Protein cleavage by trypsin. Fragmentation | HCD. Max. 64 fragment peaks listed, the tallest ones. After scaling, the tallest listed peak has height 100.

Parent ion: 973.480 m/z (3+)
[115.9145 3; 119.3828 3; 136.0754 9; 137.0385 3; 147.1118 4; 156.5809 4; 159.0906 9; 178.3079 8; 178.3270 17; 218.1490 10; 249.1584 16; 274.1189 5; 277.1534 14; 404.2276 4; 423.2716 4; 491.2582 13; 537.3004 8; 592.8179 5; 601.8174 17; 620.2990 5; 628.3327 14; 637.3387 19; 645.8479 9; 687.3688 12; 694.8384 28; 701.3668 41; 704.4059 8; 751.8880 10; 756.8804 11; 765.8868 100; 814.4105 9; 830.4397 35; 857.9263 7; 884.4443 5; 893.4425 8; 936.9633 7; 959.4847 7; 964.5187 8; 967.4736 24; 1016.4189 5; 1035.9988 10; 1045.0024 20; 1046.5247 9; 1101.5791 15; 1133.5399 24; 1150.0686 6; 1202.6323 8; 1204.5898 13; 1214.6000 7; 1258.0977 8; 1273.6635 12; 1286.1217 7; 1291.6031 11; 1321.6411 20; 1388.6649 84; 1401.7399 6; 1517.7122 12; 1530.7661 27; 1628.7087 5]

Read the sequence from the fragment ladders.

The neutral mass calculated from the precursor m/z 973.480 and charge 3+ is 2917.418 Da.

The y-ion series, read from the C-terminus, with a start of 19.018 (water plus a proton):
y1 147.1118: +128.0940 = K
y2 218.1490: +71.0372 = A
y3 404.2276: +186.0786 = W
y4 491.2582: +87.0306 = S
y5 620.2990: +129.0408 = E
y7 830.4397: +210.1407 = possibly L/I + P
y8 959.4847: +129.0450 = E
y9 1046.5247: +87.0400 = S
y10 1133.5399: +87.0152 = S
y11 1204.5898: +71.0499 = A
y12 1291.6031: +87.0133 = S
y13 1388.6649: +97.0618 = P
y14 1517.7122: +129.0473 = E
From the last y ion to the intact peptide (MH+): 1400.71 = an open gap

b series, N-terminal residue first, counted from a proton (1.007):
b2 277.1534: +276.1461 = possibly L/I + Y
b ion 704.4059: +427.2525 = an open gap
b ion 964.5187: +260.1128 = possibly L/I + M(+15.99), or P + Y
b ion 1101.5791: +137.0604 = H
b ion 1202.6323: +101.0532 = T
b ion 1273.6635: +71.0312 = A
b ion 1401.7399: +128.0764 = Q
b ion 1530.7661: +129.0262 = E

These singly charged ions give only part of the sequence: <276.1461><427.2525><260.1128>HTAQEPSASSE<210.1407>ESWAK.

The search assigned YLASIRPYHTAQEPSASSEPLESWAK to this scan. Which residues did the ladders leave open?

YL weighs 276.147, for the gap of 276.1461.
ASIR weighs 427.254, for the gap of 427.2525.
PY weighs 260.116, for the gap of 260.1128.
PL weighs 210.137, for the gap of 210.1407.
The peptide's calculated mass is 2917.425 Da.

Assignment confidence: 99%
Peaks accounted for: 136.08 imm Y; 147.11 y1; 159.09 imm W; 218.15 y2; 249.16 a2; 274.12 internal SW; 277.15 b2; 404.23 y3; 491.26 y4; 592.82 b10-18^2; 601.82 b10^2; 620.30 y5; 628.33 b11-18^2; 637.34 b11^2; 687.37 b6-17; 694.84 y13^2; 701.37 b12^2; 704.41 b6; 756.88 b13-18^2; 765.89 b13^2; 814.41 b14^2; 830.44 y7; 857.93 b15^2; 884.44 b16-18^2; 893.44 b16^2; 936.96 b17^2; 959.48 y8; 964.52 b8; 967.47 parent-18^3; 1036.00 b19-18^2; 1045.00 b19^2; 1046.52 y9; 1101.58 b9; 1133.54 y10; 1150.07 b21^2; 1202.63 b10; 1204.59 y11; 1214.60 b22^2; 1258.10 b23^2; 1273.66 b11; 1286.12 y23^2; 1291.60 y12; 1321.64 y24^2; 1388.66 y13; 1401.74 b12; 1517.71 y14; 1530.77 b13